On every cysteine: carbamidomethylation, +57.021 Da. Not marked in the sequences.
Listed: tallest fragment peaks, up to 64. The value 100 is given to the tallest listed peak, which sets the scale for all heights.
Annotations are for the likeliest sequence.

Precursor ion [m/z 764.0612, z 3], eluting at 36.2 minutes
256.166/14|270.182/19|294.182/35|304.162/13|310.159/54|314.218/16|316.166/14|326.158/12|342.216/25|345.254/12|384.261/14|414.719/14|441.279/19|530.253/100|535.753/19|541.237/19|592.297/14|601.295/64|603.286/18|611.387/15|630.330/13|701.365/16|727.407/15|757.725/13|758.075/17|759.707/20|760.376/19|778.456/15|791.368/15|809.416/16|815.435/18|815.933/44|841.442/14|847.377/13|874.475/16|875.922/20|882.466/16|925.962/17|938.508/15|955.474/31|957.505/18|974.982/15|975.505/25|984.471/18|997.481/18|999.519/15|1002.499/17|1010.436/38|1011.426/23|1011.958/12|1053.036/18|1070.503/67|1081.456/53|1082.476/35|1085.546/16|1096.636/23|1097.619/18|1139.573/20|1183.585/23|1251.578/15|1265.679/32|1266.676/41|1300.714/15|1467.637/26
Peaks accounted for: {"256.166": "GVV internal", "270.182": "VVA internal", "294.182": "y2", "314.218": "a4", "342.216": "b4", "384.261": "KGVV internal", "441.279": "b5", "541.237": "y9++", "603.286": "y5", "611.387": "b7", "875.922": "y16++", "974.982": "y18++", "1010.436": "y8", "1053.036": "y20++", "1081.456": "y9", "1096.636": "b12", "1251.578": "y11", "1467.637": "y13"}
Call: GKGVVVAVLDTGIAYEDHGDFK
Probability correct: 0.99
Modifications: none
Elemental formula: C103H160N26O33
Mass error: -1.0 ppm
Intensity explained: 27%
Cleavages seen: 12 of 21
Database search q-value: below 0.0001

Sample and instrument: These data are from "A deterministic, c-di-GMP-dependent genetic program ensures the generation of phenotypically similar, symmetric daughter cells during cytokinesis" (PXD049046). This sample is of Myxococcus xanthus origin. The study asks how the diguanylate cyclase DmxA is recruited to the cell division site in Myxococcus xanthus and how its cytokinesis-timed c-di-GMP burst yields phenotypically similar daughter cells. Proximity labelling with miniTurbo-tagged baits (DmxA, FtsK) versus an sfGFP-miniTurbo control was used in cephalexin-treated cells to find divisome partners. Sample conditions: material: cells; treatment: biotin 100 µM and cephalexin 35 µg/ml; time: 4 h; medium: 1% CTT liquid medium; extract: streptavidin enrichment of biotinylated proteins, on-bead tryptic digest. The digest was prepared with trypsin. The instrument was Orbitrap Exploris 480, and the fragmentation method was HCD.